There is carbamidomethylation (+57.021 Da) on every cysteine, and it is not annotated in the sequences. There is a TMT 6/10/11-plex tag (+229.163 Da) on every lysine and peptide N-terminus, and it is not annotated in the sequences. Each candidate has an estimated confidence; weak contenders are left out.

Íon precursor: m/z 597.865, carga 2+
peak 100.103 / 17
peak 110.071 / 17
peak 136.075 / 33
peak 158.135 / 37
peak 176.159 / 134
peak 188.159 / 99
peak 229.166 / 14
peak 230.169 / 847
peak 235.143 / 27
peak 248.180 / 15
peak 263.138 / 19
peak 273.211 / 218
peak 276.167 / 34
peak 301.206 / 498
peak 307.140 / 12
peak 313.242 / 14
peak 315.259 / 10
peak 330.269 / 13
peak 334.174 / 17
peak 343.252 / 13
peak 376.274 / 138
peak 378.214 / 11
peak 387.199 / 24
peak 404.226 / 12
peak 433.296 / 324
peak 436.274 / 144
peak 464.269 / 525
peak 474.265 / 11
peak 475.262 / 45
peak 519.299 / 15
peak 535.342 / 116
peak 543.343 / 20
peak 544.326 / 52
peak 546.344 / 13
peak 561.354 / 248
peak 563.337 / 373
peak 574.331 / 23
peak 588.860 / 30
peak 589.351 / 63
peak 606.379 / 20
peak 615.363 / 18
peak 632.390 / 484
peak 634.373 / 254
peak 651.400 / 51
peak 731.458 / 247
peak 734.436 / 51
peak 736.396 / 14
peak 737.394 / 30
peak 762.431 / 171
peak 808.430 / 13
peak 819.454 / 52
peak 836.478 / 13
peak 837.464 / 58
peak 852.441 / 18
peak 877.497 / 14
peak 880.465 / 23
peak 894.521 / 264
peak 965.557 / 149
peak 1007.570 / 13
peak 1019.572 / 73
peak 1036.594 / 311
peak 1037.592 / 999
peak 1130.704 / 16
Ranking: {"AYVAQGK": 0.99}
Elemental formula: C49[13C]8H93N11[15N]2O14 | Monoisotopic mass: 1193.7174 Da | Explained intensity: 69% | Backbone bonds with an ion: 6 of 6 | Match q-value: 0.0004 | Source protein: Coatomer subunit epsilon (NEMVEDRAFT_v1g227384, A7SPR7) | Species: Nematostella vectensis | Order taken from the database: none
Ion assignments:
136.075,immonium Y
230.169,whole tag
235.143,YV-CO internal
263.138,YV internal
273.211,a1
301.206,b1
334.174,YVA internal
376.274,y1
433.296,y2
436.274,a2
464.269,b2
535.342,a3
543.343,y3-H2O
544.326,y3-NH3
561.354,y3
563.337,b3
588.860,parent-H2O^2
589.351,parent-NH3^2
606.379,a4
615.363,y4-NH3
632.390,y4
634.373,b4
731.458,y5
734.436,a5
762.431,b5
819.454,b6
877.497,y6-NH3
894.521,y6

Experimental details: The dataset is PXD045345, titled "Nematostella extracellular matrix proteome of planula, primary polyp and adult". The sample was sourced from Nematostella vectensis. Experimental condition: material: decellularized mesoglea (extracellular matrix). Digest: trypsin. The instrument in this experiment was Q Exactive.